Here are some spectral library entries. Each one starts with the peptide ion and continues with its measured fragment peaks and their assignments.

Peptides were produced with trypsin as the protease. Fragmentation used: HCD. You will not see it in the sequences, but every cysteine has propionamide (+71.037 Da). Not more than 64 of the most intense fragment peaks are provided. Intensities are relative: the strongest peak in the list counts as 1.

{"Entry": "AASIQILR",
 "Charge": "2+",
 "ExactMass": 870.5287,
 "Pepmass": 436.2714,
 "data": [[70.066, 0.21], [72.081, 0.32], [74.061, 0.11], [81.124, 0.03], [84.045, 0.04, "Imm-Q-NH3"], [84.081, 0.10], [85.713, 0.03], [86.097, 0.80, "Imm-L/I"], [93.978, 0.03], [94.112, 0.03], [97.480, 0.03], [100.112, 0.14], [101.071, 0.09, "Imm-Q"], [112.087, 0.03, "Imm-R-NH3"], [115.087, 1.00, "a2"], [116.070, 0.03], [120.080, 0.10], [129.102, 0.09], [130.087, 0.04], [136.076, 0.07], [143.081, 0.60, "b2"], [147.113, 0.04], [155.082, 0.05], [155.117, 0.14], [159.076, 0.08, "int AS"], [171.149, 0.03], [173.128, 0.62, "int SI-CO"], [175.119, 0.34, "y1"], [183.113, 0.05, "int SI-H2O"], [185.092, 0.05], [193.096, 0.03], [201.123, 0.16, "int SI"], [212.103, 0.16, "b3-H2O"], [214.154, 0.05, "int IQ-CO"], [217.888, 0.03], [230.113, 0.20, "b3"], [242.150, 0.08, "int IQ"], [244.674, 0.03], [254.151, 0.04], [271.177, 0.06, "y2-NH3"], [288.202, 0.20, "y2"], [297.192, 0.13], [301.244, 0.07], [311.168, 0.04], [315.201, 0.06], [318.144, 0.08], [325.183, 0.05, "b4-H2O"], [329.181, 0.07, "int SIQ"], [370.475, 0.03], [384.974, 0.03], [401.287, 0.34, "y3"], [421.484, 0.04], [474.272, 0.03], [511.336, 0.04, "y4-H2O"], [512.319, 0.12, "y4-NH3"], [526.276, 0.03], [529.345, 0.79, "y4"], [642.424, 0.16, "y5"], [729.466, 0.28, "y6"], [800.496, 0.05, "y7"]]}
Conf.: confident

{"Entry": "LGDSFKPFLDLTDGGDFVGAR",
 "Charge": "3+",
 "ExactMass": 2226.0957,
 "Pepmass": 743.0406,
 "data": [[158.092, 0.04, "y1-NH3"], [171.076, 0.04], [171.112, 0.13, "b2"], [173.055, 0.04, "int GD"], [175.118, 0.17, "y1"], [187.143, 0.05, "int LT-CO"], [189.087, 0.05, "int TD-CO"], [201.123, 0.13, "int LD-CO"], [215.139, 0.06, "int LT"], [217.080, 0.06, "int TD"], [217.133, 0.07, "int PF-CO"], [229.117, 0.08, "int LD"], [230.077, 0.04, "int DGG"], [235.106, 0.03, "int SF"], [245.128, 0.10, "int PF"], [260.087, 0.04, "int GDS"], [276.170, 0.07, "int FK"], [286.139, 0.14, "b3"], [303.177, 0.25, "y3"], [312.155, 0.05, "int DLT-H2O"], [330.165, 0.04, "int DLT"], [338.182, 0.04], [358.211, 0.06, "int PFL"], [361.148, 0.04], [373.171, 0.06, "b4"], [389.143, 0.07], [402.245, 0.16, "y4"], [407.156, 0.04, "int GDSF"], [473.240, 0.17, "int PFLD"], [474.235, 0.08], [486.309, 0.05, "int KPFL"], [492.244, 0.07, "a5"], [502.225, 0.07, "b5-H2O"], [520.238, 0.10, "b5"], [549.313, 0.49, "y5"], [560.785, 0.07, "b10++"], [586.326, 0.05, "int PFLDL"], [601.333, 0.10], [648.333, 0.13, "b6"], [664.341, 0.13, "y6"], [702.379, 0.04], [714.414, 0.05], [721.359, 0.23, "y7"], [748.398, 0.05], [761.388, 0.03], [778.382, 1.00, "y8"], [835.434, 0.08], [875.395, 0.06, "y9-H2O"], [892.453, 0.11, "b8"], [893.410, 0.97, "y9"], [950.451, 0.09], [976.446, 0.08, "y10-H2O"], [977.432, 0.04, "y10-NH3"], [994.456, 0.63, "y10"], [1005.541, 0.12, "b9"], [1007.484, 0.11], [1089.532, 0.04, "y11-H2O"], [1102.566, 0.04], [1107.545, 0.07, "y11"], [1120.566, 0.52, "b10"], [1204.572, 0.04], [1222.566, 0.07, "y12"], [1233.651, 0.09, "b11"], [1579.773, 0.09, "y15"]]}
Conf.: confident

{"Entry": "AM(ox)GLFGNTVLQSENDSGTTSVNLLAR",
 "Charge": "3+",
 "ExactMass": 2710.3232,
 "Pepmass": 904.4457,
 "data": [[201.123, 0.25], [217.082, 0.17], [228.134, 0.15], [246.156, 1.00, "y2"], [250.118, 0.33], [276.102, 0.20, "b3"], [278.113, 0.20], [293.112, 0.15], [297.155, 0.17, "int NTV-H2O"], [315.165, 0.27, "int NTV"], [332.158, 0.15], [359.239, 0.17, "y3"], [361.189, 0.24], [399.260, 0.23], [407.156, 0.16], [450.233, 0.19], [462.233, 0.17], [478.230, 0.14], [586.364, 0.31, "y5"], [661.365, 0.28], [685.436, 0.23, "y6"], [772.470, 0.40, "y7"], [789.371, 0.33], [801.401, 0.21], [873.521, 0.48, "y8"], [874.505, 0.17], [889.420, 0.20, "b9-H2O"], [894.486, 0.44], [894.985, 0.72], [902.511, 0.22], [907.426, 0.17, "b9"], [945.003, 0.18], [945.509, 0.23], [974.570, 0.22, "y9"], [994.483, 0.15, "y19-NH3++"], [1002.525, 0.29, "b10-H2O"], [1014.508, 0.16], [1015.523, 0.23], [1031.575, 0.73, "y10"], [1035.997, 0.14], [1036.495, 0.22], [1052.043, 0.15], [1052.564, 0.36], [1053.048, 0.17], [1100.546, 0.18], [1116.563, 0.15], [1117.075, 0.30], [1118.620, 0.41, "y11"], [1159.606, 0.47], [1172.634, 0.36], [1173.618, 0.15], [1198.618, 0.22], [1233.633, 0.17, "y12"], [1258.588, 0.15], [1272.690, 0.37], [1343.728, 0.55], [1345.705, 0.15], [1347.671, 0.14, "y13"], [1348.681, 0.15, "y13 isotope"], [1456.813, 0.27], [1458.750, 0.13], [1563.755, 0.18, "y15"], [1787.964, 0.22], [1788.943, 0.21]]}
Conf.: confident

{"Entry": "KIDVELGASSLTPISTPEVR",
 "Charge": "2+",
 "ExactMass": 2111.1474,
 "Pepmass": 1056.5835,
 "data": [[147.113, 0.06], [155.081, 0.10], [175.119, 0.27, "y1"], [183.150, 0.06], [199.108, 0.05, "int TP"], [201.124, 0.07, "int SL"], [213.086, 0.05], [226.118, 0.06], [229.119, 0.07, "int ID"], [268.165, 0.07], [274.187, 0.19, "y2"], [301.277, 0.09], [316.151, 0.06], [339.202, 0.07, "b3-H2O"], [342.130, 0.07], [344.145, 0.11, "int DVE"], [357.215, 0.18, "b3"], [428.285, 0.31, "a4"], [456.282, 0.12, "b4"], [457.229, 0.09, "int IDVE"], [468.252, 0.05], [500.281, 0.36, "y4"], [557.331, 0.14, "a5"], [585.324, 0.21, "b5"], [601.331, 0.14, "y5"], [670.411, 0.17, "a6"], [688.366, 0.21, "y6"], [698.408, 0.36, "b6"], [755.430, 0.11, "b7"], [799.483, 0.06], [807.422, 0.05], [826.471, 0.24, "b8"], [827.458, 0.09], [898.499, 1.00, "y8"], [913.505, 0.11, "b9"], [929.404, 0.08], [999.549, 0.45, "y9"], [1039.487, 0.06], [1047.567, 0.07, "precursor-H2O++"], [1048.064, 0.13, "precursor-NH3++"], [1076.479, 0.09], [1112.635, 0.19, "y10"], [1114.615, 0.08], [1123.573, 0.07], [1147.515, 0.14], [1187.589, 0.16], [1196.647, 0.11, "b12-H2O"], [1197.629, 0.07, "b12-NH3"], [1199.661, 0.34, "y11"], [1214.659, 0.26, "b12"], [1260.605, 0.11], [1286.701, 0.60, "y12"], [1357.738, 0.29, "y13"], [1358.721, 0.08], [1382.661, 0.06], [1396.713, 0.07], [1414.749, 0.92, "y14"], [1424.816, 0.06, "b14"], [1527.846, 0.49, "y15"], [1612.877, 0.08, "b16"], [1656.882, 0.41, "y16"], [1746.787, 0.07], [1755.974, 0.09, "y17"], [1870.982, 0.15, "y18"]]}
Conf.: confident

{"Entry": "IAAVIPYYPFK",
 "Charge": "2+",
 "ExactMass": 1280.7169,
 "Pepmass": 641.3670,
 "data": [[90.488, 0.04], [120.081, 0.10, "Imm-F"], [129.102, 0.12, "y1-H2O"], [130.087, 0.07, "y1-NH3"], [136.075, 0.12, "Imm-Y"], [143.082, 0.03, "int AA"], [143.118, 0.20, "int AV-CO"], [147.112, 0.16, "y1"], [157.133, 0.43, "a2"], [157.147, 0.03], [171.113, 0.12, "int AV"], [175.119, 0.04], [185.109, 0.04], [185.128, 0.79, "b2"], [185.165, 0.03, "int VI-CO"], [187.107, 0.03], [197.128, 0.06], [201.124, 0.05], [211.144, 0.09, "int IP"], [213.159, 0.04, "int VI"], [214.590, 0.08], [217.133, 0.07, "int PF-CO"], [227.176, 0.03], [233.130, 0.10, "int PY-CO"], [242.150, 0.27, "int AAV"], [244.165, 0.05], [245.128, 0.12, "int PF"], [256.165, 0.83, "b3"], [261.123, 0.23, "int PY"], [276.172, 0.03, "y2-H2O"], [284.196, 0.09, "int AVI"], [294.180, 0.09, "y2"], [298.213, 0.05], [301.258, 0.03], [310.212, 0.04, "int VIP"], [324.227, 0.03], [327.238, 0.41, "a4"], [327.279, 0.03], [355.233, 0.40, "b4"], [369.248, 0.06], [373.224, 0.04, "y3-H2O"], [374.206, 0.03, "y3-NH3"], [391.233, 0.88, "y3"], [396.189, 0.03], [397.282, 0.03], [424.184, 0.19, "int PYY"], [440.323, 0.03], [509.274, 0.03], [521.238, 0.04, "int PYYP"], [536.287, 0.03, "y4-H2O"], [537.275, 0.04, "y4-NH3"], [554.296, 0.27, "y4"], [594.299, 0.03], [606.322, 0.06], [646.376, 0.03], [668.308, 0.03, "int PYYPF"], [677.353, 0.06], [717.356, 0.07, "y5"], [814.412, 1.00, "y6"], [814.588, 0.03], [927.495, 0.31, "y7"], [1026.571, 0.06, "y8"], [1097.602, 0.12, "y9"], [1168.647, 0.06, "y10"]]}
Conf.: confident

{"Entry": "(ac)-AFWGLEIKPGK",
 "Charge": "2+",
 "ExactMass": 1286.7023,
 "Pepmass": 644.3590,
 "data": [[101.071, 0.02], [102.056, 0.02, "Imm-E"], [120.081, 0.64, "Imm-F"], [129.102, 0.24, "y1-H2O"], [130.065, 0.05], [130.086, 0.03, "y1-NH3"], [132.081, 0.05], [136.075, 0.05], [143.118, 0.06, "int GL-CO"], [147.112, 0.06, "y1"], [159.079, 0.02], [159.091, 1.00, "Imm-W"], [171.112, 0.08, "int GL"], [175.086, 0.08], [175.119, 0.03], [185.092, 0.01], [186.124, 0.02, "y2-H2O"], [187.086, 0.03], [197.129, 0.02], [201.124, 0.02], [204.134, 0.05, "y2"], [215.139, 0.02, "int LE-CO"], [227.081, 0.02], [228.135, 0.02], [242.187, 0.08, "int IK"], [243.134, 0.04, "int LE"], [244.108, 0.05, "int WG"], [244.166, 0.02], [261.123, 0.09, "b2"], [283.177, 0.04, "y3-H2O"], [300.155, 0.19, "int GLE"], [301.187, 0.36, "y3"], [301.249, 0.02], [306.161, 0.07, "int FW-CO"], [330.145, 0.02], [334.155, 0.08, "int FW"], [356.218, 0.02, "int LEI"], [357.190, 0.02, "int WGL"], [368.222, 0.01], [371.230, 0.02, "int EIK"], [385.245, 0.05], [387.167, 0.04], [391.176, 0.04, "int FWG"], [411.271, 0.02, "y4-H2O"], [413.241, 0.10, "int GLEI"], [419.208, 0.03, "a3"], [429.280, 0.14, "y4"], [447.200, 0.08, "b3"], [486.235, 0.05, "int WGLE"], [504.222, 0.16, "b4"], [505.789, 0.02, "y9-NH3++"], [514.301, 0.02, "y9++"], [541.336, 0.02], [542.364, 0.07, "y5"], [599.318, 0.03], [617.308, 0.04, "b5"], [633.302, 0.02], [653.397, 0.03, "y6-H2O"], [671.406, 0.10, "y6"], [784.492, 0.09, "y7"], [823.510, 0.02, "y8-H2O"], [841.514, 0.38, "y8"], [904.484, 0.02], [1027.597, 0.09, "y9"]]}
Conf.: confident